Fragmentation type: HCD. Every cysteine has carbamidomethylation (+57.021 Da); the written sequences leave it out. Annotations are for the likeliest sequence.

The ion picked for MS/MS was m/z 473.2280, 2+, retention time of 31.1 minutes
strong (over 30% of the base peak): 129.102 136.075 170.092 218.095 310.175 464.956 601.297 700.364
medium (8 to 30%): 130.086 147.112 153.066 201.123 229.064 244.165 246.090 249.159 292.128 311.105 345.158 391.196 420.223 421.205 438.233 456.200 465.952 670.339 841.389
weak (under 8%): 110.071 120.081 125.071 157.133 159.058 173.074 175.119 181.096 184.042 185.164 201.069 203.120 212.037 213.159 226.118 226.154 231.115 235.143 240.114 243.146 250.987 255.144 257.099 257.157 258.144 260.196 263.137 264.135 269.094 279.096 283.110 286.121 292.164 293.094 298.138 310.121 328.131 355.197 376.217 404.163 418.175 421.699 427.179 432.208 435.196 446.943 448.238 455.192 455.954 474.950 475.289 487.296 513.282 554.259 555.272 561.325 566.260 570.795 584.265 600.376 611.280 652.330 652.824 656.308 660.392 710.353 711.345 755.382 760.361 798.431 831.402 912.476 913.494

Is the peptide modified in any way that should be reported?
No reportable modification.

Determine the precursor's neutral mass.
The m/z less the proton mass (1.00728), all multiplied by 2, is 944.441 Da.

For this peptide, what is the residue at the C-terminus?
The residue is lysine (K).

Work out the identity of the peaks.
147.112: y1+, 310.175: y2+, 438.233: y3+, 601.297: y4+, 700.364: y5+, 831.402: y6+, 246.090: b2+, 345.158: b3+, 129.102: y1-H2O+, 130.086: y1-NH3+, 292.164: y2-H2O+, 420.223: y3-H2O+, 421.205: y3-NH3+, 584.265: y4-NH3+, 229.064: b2-NH3+, 328.131: b3-NH3+, 218.095: a2+, 203.120: internal MV-CO, 231.115: internal MV, 235.143: internal VY-CO, 263.137: internal VY, 264.135: internal YQ-CO, 292.128: internal YQ, 391.196: internal VYQ, 455.192: internal YQY, 554.259: internal VYQY, 136.075: imm. Y

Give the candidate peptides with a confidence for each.
NMVYQYK
Confidence in the match: 0.99

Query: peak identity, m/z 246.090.
Peak at m/z 246.090, assigned b2+: the first 2 residues (NM), charge 1+.

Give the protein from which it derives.
Proteasome subunit beta type-5 (PSMB5, P28074), residues 144 to 150.